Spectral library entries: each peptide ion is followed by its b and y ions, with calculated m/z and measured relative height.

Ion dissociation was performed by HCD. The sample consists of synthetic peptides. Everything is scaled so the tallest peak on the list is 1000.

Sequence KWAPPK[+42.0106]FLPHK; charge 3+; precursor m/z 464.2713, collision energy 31
147.113; 120 [y1]
158.094; 20 [b2(2+)]
191.116; 10 [y3(2+)]
247.658; 20 [y4(2+)]
284.172; 240 [y2]
315.182; 30 [b2]
321.192; 20 [y5(2+)]
375.719; 80 [b6(2+)]
381.224; 1000 [y3]
386.219; 320 [b3]
406.245; 10 [y6(2+)]
449.253; 10 [b7(2+)]
454.771; 160 [y7(2+)]
483.271; 150 [b4]
494.309; 260 [y4]
503.298; 680 [y8(2+)]
538.816; 70 [y9(2+)]
580.324; 130 [b5]
631.856; 10 [y10(2+)]
641.377; 440 [y5]
750.430; 160 [b6]
811.482; 120 [y6]
897.498; 90 [b7]
908.535; 190 [y7]
1005.588; 90 [y8]
1010.582; 20 [b8]

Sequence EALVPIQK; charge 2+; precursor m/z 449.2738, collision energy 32
147.113; 30 [y1]
201.087; 140 [b2]
243.158; 50 [y4(2+)]
275.171; 230 [y2]
314.171; 60 [b3]
388.255; 60 [y3]
485.308; 1000 [y4]
584.377; 130 [y5]
697.461; 40 [y6]

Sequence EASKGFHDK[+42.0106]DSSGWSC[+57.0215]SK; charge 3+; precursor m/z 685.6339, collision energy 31
147.113; 340 [y1]
201.087; 250 [b2]
234.145; 470 [y2]
394.175; 420 [y3]
481.208; 600 [y4]
521.751; 90 [b9(2+)]
579.265; 150 [b10(2+)]
667.287; 220 [y5]
694.807; 80 [b13(2+)]
718.299; 580 [y12(2+)]
724.308; 970 [y6]
757.363; 130 [b7]
811.340; 750 [y7]
820.344; 810 [y14(2+)]
831.363; 90 [b15(2+)]
884.391; 300 [y15(2+)]
898.372; 700 [y8]
927.907; 1000 [y16(2+)]
1013.399; 880 [y9]
1183.505; 280 [y10]
1298.532; 260 [y11]

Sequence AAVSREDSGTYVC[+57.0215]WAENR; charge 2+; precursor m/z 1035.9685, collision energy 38
143.081; 185 [b2]
175.119; 556 [y1]
242.150; 74 [b3]
289.162; 704 [y2]
485.283; 185 [b5]
489.242; 259 [y4]
675.321; 222 [y5]
729.353; 1000 [b7]
835.352; 370 [y6]
934.420; 296 [y7]
1097.483; 222 [y8]
1137.517; 333 [b11]
1198.531; 111 [y9]
1236.585; 222 [b12]
1255.552; 259 [y10]
1342.584; 593 [y11]
1396.616; 74 [b13]
1457.611; 111 [y12]

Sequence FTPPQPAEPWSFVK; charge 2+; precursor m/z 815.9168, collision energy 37
147.113; 510 [y1]
246.181; 340 [y2]
249.123; 80 [b2]
346.176; 10 [b3]
393.250; 160 [y3]
443.229; 20 [b4]
480.282; 320 [y4]
530.777; 90 [y9(2+)]
571.287; 10 [b5]
643.332; 50 [y11(2+)]
666.361; 60 [y5]
691.859; 430 [y12(2+)]
763.414; 830 [y6]
892.456; 70 [y7]
963.493; 100 [y8]
1060.546; 1000 [y9]
1188.605; 30 [y10]
1285.658; 120 [y11]
1382.710; 40 [y12]

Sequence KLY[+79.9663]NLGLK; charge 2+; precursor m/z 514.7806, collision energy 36
147.113; 1000 [y1]
242.186; 50 [b2]
260.197; 237 [y2]
317.218; 213 [y3]
544.345; 50 [y5]
599.259; 250 [b4]
769.364; 225 [b6]
787.375; 263 [y6]
900.459; 338 [y7]

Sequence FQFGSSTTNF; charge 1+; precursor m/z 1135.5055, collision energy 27
276.134; 1000 [b2]
280.129; 190 [y2]
381.177; 180 [y3]
423.203; 260 [b3]
480.224; 300 [b4]
482.225; 130 [y4]
567.256; 320 [b5]
569.257; 120 [y5]
654.288; 180 [b6]
656.289; 160 [y6]
713.310; 240 [y7]
755.336; 180 [b7]
856.384; 120 [b8]
860.378; 800 [y8]
970.427; 200 [b9]
988.437; 50 [y9]

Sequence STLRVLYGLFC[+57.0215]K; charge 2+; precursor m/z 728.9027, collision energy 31
147.113; 260 [y1]
189.087; 20 [b2]
307.143; 1000 [y2]
445.758; 40 [b8(2+)]
454.212; 400 [y3]
458.272; 90 [b4]
502.300; 40 [b9(2+)]
557.341; 50 [b5]
567.296; 70 [y4]
624.317; 210 [y5]
634.863; 30 [y10(2+)]
670.425; 190 [b6]
685.387; 20 [y11(2+)]
787.381; 170 [y6]
833.488; 240 [b7]
890.509; 400 [b8]
900.465; 90 [y7]
999.533; 60 [y8]
1003.594; 860 [b9]
1150.662; 800 [b10]
1155.634; 10 [y9]
1310.693; 190 [b11]

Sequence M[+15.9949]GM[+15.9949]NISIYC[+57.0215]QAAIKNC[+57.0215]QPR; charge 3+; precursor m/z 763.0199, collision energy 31
175.119; 80 [y1]
205.064; 210 [b2]
272.172; 110 [y2]
352.100; 150 [b3]
400.230; 40 [y3]
401.703; 40 [y6(2+)]
466.142; 120 [b4]
529.282; 40 [y9(2+)]
560.261; 90 [y4]
579.227; 130 [b5]
593.311; 80 [y10(2+)]
673.327; 160 [y11(2+)]
674.304; 330 [y5]
754.858; 490 [y12(2+)]
779.343; 40 [b7]
802.399; 360 [y6]
811.401; 240 [y13(2+)]
854.917; 1000 [y14(2+)]
911.459; 230 [y15(2+)]
915.483; 220 [y7]
968.480; 220 [y16(2+)]
986.520; 280 [y8]
1041.998; 40 [y17(2+)]
1057.557; 260 [y9]
1185.616; 100 [y10]
1345.646; 110 [y11]
1508.710; 120 [y12]